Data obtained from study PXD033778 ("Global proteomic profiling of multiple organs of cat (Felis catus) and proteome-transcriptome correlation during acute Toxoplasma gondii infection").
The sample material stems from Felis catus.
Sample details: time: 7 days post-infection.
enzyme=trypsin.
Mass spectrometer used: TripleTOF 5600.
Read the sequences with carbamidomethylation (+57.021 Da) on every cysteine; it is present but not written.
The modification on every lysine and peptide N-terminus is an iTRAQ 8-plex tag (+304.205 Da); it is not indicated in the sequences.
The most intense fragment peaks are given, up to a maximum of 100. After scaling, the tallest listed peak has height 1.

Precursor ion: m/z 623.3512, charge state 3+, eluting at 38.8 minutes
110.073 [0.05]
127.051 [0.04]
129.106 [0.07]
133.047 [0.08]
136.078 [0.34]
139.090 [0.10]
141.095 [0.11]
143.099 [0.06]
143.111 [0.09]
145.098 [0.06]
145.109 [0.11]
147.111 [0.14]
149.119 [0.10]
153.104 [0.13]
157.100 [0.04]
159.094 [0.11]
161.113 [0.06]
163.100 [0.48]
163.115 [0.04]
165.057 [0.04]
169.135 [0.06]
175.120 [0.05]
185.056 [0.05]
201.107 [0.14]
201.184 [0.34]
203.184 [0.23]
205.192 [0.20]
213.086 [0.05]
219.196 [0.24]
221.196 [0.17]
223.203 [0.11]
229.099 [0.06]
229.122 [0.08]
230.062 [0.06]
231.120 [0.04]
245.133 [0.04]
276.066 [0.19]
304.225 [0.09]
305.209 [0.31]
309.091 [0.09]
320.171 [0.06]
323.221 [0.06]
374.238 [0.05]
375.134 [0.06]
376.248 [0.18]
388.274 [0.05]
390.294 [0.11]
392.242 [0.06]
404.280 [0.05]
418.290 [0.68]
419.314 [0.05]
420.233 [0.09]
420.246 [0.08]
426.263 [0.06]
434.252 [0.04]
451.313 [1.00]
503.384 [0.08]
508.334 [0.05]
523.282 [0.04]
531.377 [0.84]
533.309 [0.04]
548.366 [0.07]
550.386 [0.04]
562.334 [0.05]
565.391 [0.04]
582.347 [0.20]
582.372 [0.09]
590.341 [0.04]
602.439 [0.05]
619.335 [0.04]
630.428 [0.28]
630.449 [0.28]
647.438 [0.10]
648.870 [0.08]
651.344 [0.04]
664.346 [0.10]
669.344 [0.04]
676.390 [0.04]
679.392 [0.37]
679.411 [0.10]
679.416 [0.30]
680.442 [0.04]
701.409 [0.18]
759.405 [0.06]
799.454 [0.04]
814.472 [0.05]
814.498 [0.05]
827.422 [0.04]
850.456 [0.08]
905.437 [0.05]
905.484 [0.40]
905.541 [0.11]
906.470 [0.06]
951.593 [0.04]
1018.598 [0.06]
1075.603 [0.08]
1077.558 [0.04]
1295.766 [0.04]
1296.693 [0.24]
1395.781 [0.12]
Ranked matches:
1. LLVCDLGNPMK 0.99
Chemical formula: C68[13C]14H142N20[15N]2O22S2; Theoretical neutral mass: 1867.0521 Da; Intensity explained: 34%; Cleavages seen: 9 of 10; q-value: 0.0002; Protein: Integrin subunit alpha 5 (SLC45A1, A0ABI7ZWH9)
Peak annotations:
305.209,tag ion
390.294,a_1
418.290,b_1
451.313,y_1
503.384,a_2
531.377,b_2
582.347,y_2
602.439,a_3
630.449,b_3
669.344,y_9^2
679.411,y_3
850.456,y_5
905.484,b_5
1018.598,b_6
1075.603,b_7